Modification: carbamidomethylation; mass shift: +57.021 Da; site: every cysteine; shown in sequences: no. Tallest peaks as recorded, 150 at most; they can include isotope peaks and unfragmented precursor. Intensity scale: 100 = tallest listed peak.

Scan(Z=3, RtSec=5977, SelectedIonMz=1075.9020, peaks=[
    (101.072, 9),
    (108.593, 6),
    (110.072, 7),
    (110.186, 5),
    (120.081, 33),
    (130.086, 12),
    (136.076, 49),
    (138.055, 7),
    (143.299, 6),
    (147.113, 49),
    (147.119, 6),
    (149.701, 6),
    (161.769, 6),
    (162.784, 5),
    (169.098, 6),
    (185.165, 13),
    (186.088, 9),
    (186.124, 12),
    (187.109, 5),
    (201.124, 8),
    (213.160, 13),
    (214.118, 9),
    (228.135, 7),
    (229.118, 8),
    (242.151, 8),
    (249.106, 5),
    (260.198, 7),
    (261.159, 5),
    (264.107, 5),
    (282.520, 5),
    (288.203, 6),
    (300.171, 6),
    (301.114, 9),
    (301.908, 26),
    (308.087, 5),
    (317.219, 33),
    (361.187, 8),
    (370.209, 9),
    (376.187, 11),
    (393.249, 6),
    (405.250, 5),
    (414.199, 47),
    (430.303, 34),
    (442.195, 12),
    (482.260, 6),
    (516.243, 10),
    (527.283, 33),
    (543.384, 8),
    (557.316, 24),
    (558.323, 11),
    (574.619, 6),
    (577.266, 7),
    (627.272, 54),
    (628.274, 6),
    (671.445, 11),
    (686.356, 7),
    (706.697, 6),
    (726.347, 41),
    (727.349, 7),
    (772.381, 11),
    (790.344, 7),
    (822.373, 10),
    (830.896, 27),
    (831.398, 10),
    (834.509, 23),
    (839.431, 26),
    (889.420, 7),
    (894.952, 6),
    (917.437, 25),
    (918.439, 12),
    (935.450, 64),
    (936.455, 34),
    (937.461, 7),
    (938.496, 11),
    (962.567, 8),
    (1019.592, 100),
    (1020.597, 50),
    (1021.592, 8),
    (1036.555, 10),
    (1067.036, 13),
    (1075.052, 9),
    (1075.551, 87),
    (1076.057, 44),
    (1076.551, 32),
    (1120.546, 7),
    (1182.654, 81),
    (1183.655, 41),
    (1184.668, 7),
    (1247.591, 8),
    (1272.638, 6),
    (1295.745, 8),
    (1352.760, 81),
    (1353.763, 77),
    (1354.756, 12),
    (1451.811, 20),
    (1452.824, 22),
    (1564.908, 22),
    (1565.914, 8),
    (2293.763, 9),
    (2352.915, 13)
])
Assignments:
ion	m/z
y1	147.113
y2	260.198
y3	317.219
y4	430.303
y5	543.384
y6	671.445
y7	834.509
y8	962.567
y9	1019.592
y10	1182.654
y11	1295.745
y12	1352.760
y14	1564.908
b2	229.118
b4	414.199
b5	527.283
b8	772.381
b9	935.450
b12	1247.591
y1-NH3	130.086
b9-H2O	917.437
a2	201.124
internal VL-CO	185.165
internal GQ	186.088
internal VL	213.160
internal QV	228.135
internal QI	242.151
internal DGQ	301.114
internal PSQE	442.195
internal PSQEGQ	627.272
imm(Q)	101.072
imm(Y)	136.076
internal PSQEGQ M+1	628.274
b9-H2O M+1	918.439
b9 M+1	936.455
b9 M+2	937.461
y9 M+1	1020.597
y9 M+2	1021.592
y10 M+1	1183.655
y10 M+2	1184.668
y12 M+1	1353.763
y12 M+2	1354.756
y14 M+1	1565.914
Putative IDs:
#1 LDGQISSAYPSQEGQVLVGIYGQYQLLGIK as its M+1 isotope: 0.90
Modifications: none
Intensity explained: 61%
Cleavages seen: 19 of 29
Protein's organism: Homo sapiens
Precursor neutral mass: 3224.684 Da (M+1 peak)
Order taken from the database: L1-D2, G3-Q4, S6-A8, P10-Q12, E13-V16, L17-V18

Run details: Sampled organism(s): Homo sapiens. The sample: material: saliva; clinical group: healthy; fraction: 2. Peptides were produced with trypsin as the protease. Peptide fragmentation: HCD.